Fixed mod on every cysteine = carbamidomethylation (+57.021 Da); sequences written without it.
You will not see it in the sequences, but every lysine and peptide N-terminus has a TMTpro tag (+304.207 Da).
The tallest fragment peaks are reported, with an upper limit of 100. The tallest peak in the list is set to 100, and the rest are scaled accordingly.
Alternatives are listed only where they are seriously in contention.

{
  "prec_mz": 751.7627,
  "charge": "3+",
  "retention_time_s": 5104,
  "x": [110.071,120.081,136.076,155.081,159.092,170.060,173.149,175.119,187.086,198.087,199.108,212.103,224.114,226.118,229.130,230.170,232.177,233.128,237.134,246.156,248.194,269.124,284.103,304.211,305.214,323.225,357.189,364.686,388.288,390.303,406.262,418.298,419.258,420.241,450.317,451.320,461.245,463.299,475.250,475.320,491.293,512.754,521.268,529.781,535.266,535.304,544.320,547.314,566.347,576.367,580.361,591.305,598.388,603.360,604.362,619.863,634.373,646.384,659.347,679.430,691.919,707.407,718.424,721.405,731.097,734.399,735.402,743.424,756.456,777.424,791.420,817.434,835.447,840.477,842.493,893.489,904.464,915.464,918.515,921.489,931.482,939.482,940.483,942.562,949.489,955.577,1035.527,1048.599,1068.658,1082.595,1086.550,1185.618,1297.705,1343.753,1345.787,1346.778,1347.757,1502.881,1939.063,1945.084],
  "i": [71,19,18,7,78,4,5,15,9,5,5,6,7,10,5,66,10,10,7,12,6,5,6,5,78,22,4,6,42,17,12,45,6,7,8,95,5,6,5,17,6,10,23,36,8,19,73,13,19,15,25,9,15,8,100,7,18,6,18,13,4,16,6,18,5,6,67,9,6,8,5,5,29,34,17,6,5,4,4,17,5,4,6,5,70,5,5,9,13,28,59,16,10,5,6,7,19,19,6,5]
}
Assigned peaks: y1 +K 451.320, y2 +D 566.347, y3 +L 679.430, y4 +Y 842.493, y5 +I 955.577, y6 +L 1068.658, b1 +T 406.262, b2 +E 535.304, b3 +V 634.373, b4 +S 721.405, b5 +N 835.447, b6 +N 949.489, b7 +H 1086.550, b8 +V 1185.618, b5-H2O 817.434, b6-H2O 931.482, b7-NH3^2 535.266, a6 921.489, internal HVLI 463.299, H immonium 110.071, Y immonium 136.076, intact tag 305.214
Suggested sequence: TEVSNNHVLIYLDK - very strong
PTMs: only the fixed ones
Chemical formula: C89[13C]14H167N21[15N]4O30
Precursor error: +0.0 ppm
Bonds covered: 13 of 13
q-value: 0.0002
Residues whose order the peaks leave open: none

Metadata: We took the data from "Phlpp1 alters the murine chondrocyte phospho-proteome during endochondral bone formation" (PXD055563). The sample was obtained from Mus musculus. Sample conditions: material: chondrocytes; extract: total protein (unenriched); fraction: 07. Proteins were subjected to digestion with trypsin. The spectra were recorded on Orbitrap Fusion Lumos.